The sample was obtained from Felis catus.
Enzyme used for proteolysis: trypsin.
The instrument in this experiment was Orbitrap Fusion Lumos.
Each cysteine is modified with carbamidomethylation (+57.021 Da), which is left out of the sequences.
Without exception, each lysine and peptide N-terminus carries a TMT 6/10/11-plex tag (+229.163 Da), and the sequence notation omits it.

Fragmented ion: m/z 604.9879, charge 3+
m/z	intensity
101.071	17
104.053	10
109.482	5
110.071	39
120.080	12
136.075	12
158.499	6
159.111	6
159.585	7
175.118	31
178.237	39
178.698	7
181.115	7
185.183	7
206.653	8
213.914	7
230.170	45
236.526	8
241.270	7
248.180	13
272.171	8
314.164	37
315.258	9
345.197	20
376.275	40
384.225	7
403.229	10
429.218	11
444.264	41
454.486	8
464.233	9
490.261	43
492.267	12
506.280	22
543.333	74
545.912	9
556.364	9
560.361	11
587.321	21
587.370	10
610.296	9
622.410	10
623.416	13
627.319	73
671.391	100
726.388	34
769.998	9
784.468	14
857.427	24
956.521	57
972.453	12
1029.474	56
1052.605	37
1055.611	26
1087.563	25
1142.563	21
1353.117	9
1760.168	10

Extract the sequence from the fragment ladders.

Precursor: m/z 604.9879; charge: 3+; neutral mass: 1811.942 Da.

The y ladder begins at 19.018 (water plus a proton) and is read from the C-terminus:
y1 175.118: +156.100 = R
y3 403.229: +228.111 = a gap that fits D + L/I, or E + V, or M + P (order open)
y4 490.261: +87.032 = S
y5 627.319: +137.058 = H
y6 726.388: +99.069 = V
y7 857.427: +131.039 = M
y8 972.453: +115.026 = D
y9 1029.474: +57.021 = G
y10 1142.563: +113.089 = L/I
Last y -> MH+ (whole peptide): 670.39 = an unassigned stretch

b series (read from the N-terminus; start 1.007, a proton):
b1 345.197: +344.190 = D with the terminal +229.16
b2 444.264: +99.067 = V
b3 543.333: +99.069 = V
b4 671.391: +128.058 = Q
b5 784.468: +113.077 = L/I
b7 956.521: +172.053 = a gap that fits D + G (order open)
b8 1087.563: +131.042 = M

Reading, N- to C-terminus: DVVQLGDMVHS[228.111 Da]R (unresolved stretches are given as masses). I and L are not distinguished.

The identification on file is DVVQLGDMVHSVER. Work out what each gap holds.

228.111 = VE (calculated 228.111)
Calculated mass 1811.940 Da; observed 1811.942 Da.

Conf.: very high
Annotation: b4 at 671.391, b3 at 543.333, y5 at 627.319, b7 at 956.521, y9 at 1029.474, whole tag at 230.170, y4 at 490.261, b2 at 444.264, imm H at 110.071, y5++ at 314.164, y6 at 726.388, y1 at 175.118, b8 at 1087.563, y7 at 857.427, y10 at 1142.563, b1 at 345.197, imm Q at 101.071, b5 at 784.468, y8 at 972.453, y7++ at 429.218, y3 at 403.229, imm M at 104.053, y5-NH3 at 610.296